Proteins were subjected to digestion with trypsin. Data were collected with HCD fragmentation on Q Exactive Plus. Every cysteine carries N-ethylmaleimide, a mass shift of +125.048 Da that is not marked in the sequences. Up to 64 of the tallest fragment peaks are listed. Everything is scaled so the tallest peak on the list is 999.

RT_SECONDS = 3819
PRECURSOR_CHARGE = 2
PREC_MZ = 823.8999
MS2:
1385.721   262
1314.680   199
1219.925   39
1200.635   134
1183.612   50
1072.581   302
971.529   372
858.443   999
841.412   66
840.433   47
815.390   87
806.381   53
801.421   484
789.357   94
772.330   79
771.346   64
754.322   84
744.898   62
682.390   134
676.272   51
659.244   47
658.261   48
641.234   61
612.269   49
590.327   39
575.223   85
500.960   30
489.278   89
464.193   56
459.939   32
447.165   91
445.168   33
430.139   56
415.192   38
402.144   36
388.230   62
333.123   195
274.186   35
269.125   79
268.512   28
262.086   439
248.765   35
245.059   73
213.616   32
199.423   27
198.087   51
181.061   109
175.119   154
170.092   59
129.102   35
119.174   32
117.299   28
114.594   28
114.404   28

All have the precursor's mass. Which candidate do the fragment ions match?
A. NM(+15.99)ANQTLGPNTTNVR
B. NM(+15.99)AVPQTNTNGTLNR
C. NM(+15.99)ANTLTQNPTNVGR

A: NM(+15.99)ANQTLGPNTTNVR. The number of matched b and y ions is 18 for A, 5 for B and 7 for C.

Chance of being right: 99%
Matched peaks:
858.443 → y(8)
801.421 → y(7)
262.086 → b(2)
971.529 → y(9)
1072.581 → y(10)
1385.721 → y(13)
1314.680 → y(12)
333.123 → b(3)
175.119 → y(1)
1200.635 → y(11)
789.357 → b(7)
447.165 → b(4)
489.278 → y(4)
815.390 → parent-NH3++
575.223 → b(5)
772.330 → b(7)-NH3
269.125 → b(3)-CH4SO
245.059 → b(2)-NH3
841.412 → y(8)-NH3
771.346 → b(7)-H2O
388.230 → y(3)
430.139 → b(4)-NH3
676.272 → b(6)
198.087 → b(2)-CH4SO
1183.612 → y(11)-NH3
612.269 → b(6)-CH4SO
658.261 → b(6)-H2O
659.244 → b(6)-NH3
840.433 → y(8)-H2O
590.327 → y(5)
415.192 → int ANQT
274.186 → y(2)